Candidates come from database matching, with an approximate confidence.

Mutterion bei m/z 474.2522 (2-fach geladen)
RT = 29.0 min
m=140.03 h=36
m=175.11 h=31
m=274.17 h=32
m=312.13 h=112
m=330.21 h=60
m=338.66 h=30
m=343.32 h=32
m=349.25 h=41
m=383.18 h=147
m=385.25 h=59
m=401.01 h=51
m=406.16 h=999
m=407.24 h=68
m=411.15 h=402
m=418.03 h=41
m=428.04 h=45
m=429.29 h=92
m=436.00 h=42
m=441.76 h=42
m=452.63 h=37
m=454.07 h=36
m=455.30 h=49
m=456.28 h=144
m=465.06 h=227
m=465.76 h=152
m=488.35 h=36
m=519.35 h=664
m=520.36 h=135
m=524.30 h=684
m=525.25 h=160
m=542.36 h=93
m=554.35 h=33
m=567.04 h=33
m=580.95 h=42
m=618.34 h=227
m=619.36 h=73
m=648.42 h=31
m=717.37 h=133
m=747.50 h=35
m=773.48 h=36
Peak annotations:
175.11,y1
349.25,y2
406.16,y3
519.35,y4
618.34,y5
717.37,y6
330.21,b3
429.29,b4
542.36,b5
773.48,b7
312.13,b3-18
524.30,b5-18
465.06,precursor-18^2
407.24,y3 isotope
520.36,y4 isotope
525.25,b5-18 isotope
619.36,y5 isotope
Match: ETVVLGC(pam)R - very likely
Elemental formula: C39H70N12O13S
Error: -0.8 ppm
Explained intensity: 71%
Cleavages seen: 6 of 7
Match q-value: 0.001

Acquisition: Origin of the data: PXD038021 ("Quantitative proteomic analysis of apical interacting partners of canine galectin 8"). The sample was obtained from Canis lupus familiaris. Sample conditions: treatment: GST-galectin 8 pull-down; extract: apical biotinylation and two-step affinity purification. Digestion protease: trypsin. Instrument and fragmentation method: LTQ Orbitrap Elite, CID. Fragment m/z values are accurate only to about 0.5.